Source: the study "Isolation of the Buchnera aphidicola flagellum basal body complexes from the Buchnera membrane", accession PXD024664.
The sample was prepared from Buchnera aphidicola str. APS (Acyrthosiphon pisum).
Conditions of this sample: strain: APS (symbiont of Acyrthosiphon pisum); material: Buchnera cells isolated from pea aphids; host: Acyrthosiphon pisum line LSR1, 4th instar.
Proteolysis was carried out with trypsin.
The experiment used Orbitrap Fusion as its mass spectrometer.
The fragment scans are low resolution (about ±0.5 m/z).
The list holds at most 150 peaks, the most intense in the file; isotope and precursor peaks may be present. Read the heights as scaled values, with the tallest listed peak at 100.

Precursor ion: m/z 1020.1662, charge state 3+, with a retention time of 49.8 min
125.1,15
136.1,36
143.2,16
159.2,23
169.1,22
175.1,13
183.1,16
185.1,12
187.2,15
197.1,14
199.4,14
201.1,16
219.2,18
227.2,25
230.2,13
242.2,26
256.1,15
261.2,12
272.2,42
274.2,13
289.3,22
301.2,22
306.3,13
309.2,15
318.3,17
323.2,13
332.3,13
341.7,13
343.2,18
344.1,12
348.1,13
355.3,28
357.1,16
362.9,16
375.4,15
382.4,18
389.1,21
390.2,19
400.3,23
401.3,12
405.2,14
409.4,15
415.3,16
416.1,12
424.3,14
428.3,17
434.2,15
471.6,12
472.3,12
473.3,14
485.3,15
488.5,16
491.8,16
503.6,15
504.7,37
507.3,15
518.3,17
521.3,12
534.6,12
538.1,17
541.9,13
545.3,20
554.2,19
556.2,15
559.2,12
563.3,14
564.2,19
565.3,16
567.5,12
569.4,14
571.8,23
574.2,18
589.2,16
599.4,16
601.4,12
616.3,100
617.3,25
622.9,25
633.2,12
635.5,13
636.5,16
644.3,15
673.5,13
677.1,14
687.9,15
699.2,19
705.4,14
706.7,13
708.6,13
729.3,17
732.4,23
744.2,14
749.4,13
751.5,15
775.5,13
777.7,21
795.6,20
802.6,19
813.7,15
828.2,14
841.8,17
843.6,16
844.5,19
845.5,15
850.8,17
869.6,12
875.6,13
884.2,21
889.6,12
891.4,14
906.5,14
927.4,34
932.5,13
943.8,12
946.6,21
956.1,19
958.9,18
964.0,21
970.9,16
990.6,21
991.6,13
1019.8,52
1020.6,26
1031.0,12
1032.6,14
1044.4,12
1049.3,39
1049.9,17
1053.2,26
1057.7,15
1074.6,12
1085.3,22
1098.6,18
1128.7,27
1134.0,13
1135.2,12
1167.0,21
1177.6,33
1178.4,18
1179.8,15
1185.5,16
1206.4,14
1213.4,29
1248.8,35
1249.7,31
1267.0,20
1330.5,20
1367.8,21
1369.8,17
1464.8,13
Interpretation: SALQYAASVAGLMITTEC(+57.02)M(+15.99)VTDLPKEDK [likely]; alternatively SALQYAASVAGLM(+15.99)ITTEC(+57.02)MVTDLPKEDK [long shot]
The site of the modification is ambiguous.
From protein: Chaperonin GroEL (groEL, P25750); Precursor neutral mass: 3057.477 Da
Fragment ions (top candidate):
616.3  y5
844.5  y7
1049.3  y18(2+)
1177.6  y21(2+)
1248.8  y23(2+)
1330.5  y24(2+)
159.2  b2
272.2  b3
400.3  b4
563.3  b5
705.4  b7
891.4  b9
1057.7  b20(2+)
1213.4  y22(2+) or b23-H2O(2+)
136.1  immonium Y
617.3  y5 iso1